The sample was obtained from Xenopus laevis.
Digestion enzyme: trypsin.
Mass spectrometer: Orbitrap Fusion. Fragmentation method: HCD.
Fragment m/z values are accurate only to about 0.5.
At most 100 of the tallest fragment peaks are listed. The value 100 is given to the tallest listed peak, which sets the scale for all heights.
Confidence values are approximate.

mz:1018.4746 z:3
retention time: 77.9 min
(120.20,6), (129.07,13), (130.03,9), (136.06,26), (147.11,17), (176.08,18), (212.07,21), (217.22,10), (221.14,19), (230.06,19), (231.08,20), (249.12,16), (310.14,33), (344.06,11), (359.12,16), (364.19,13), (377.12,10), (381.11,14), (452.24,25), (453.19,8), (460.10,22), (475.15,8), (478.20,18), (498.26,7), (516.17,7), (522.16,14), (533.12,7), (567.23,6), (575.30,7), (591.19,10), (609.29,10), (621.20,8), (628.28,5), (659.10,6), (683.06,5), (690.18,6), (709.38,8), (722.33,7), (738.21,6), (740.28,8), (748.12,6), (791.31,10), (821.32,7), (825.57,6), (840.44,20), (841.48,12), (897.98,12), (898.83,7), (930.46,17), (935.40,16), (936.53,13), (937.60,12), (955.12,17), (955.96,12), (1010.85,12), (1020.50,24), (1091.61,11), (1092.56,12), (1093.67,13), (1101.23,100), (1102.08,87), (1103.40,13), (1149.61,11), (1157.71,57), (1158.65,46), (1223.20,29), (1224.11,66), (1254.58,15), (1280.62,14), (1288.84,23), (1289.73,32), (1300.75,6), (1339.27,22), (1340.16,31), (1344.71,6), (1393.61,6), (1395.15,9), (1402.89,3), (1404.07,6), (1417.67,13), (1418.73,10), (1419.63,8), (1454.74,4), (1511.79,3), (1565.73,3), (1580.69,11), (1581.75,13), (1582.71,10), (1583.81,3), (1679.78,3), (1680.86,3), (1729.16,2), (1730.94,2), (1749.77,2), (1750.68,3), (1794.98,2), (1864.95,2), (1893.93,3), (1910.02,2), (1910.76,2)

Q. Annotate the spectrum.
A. y(1)-H2O (129.07); Y immonium (136.06); y(1) (147.11); a(2) (221.14); b(2)-H2O (231.08); b(2) (249.12); y(2) (310.14); b(3)-H2O (359.12); y(3)-NH3 (364.19); b(3) (377.12); y(3) (381.11); y(4) (452.24); y(4) M+1 (453.19); b(4)-H2O (460.10); b(4) (478.20); y(5) (567.23); b(5)-H2O (591.19); b(5) (609.29); y(12)^2+ (709.38); b(6)-H2O (722.33); b(6) (740.28); y(13)^2+ (791.31); y(8)-NH3 (821.32); y(14)^2+ (840.44); y(15)^2+ (897.98); y(9) (935.40); y(16)^2+ (955.12); y(10) (1091.61); y(18)^2+ (1101.23); y(19)^2+ (1157.71); y(20)^2+ (1223.20); y(11) (1254.58); y(21)^2+ (1288.84); y(22)^2+ (1339.27); y(12) (1417.67); y(12) M+1 (1418.73); y(13) (1580.69); y(13) M+1 (1581.75); y(14) (1679.78); y(14) M+1 (1680.86); y(15) (1794.98)

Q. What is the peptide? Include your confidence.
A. FTQTMMIYENDVYYYRPGLTDAAYK
Assignment confidence: firm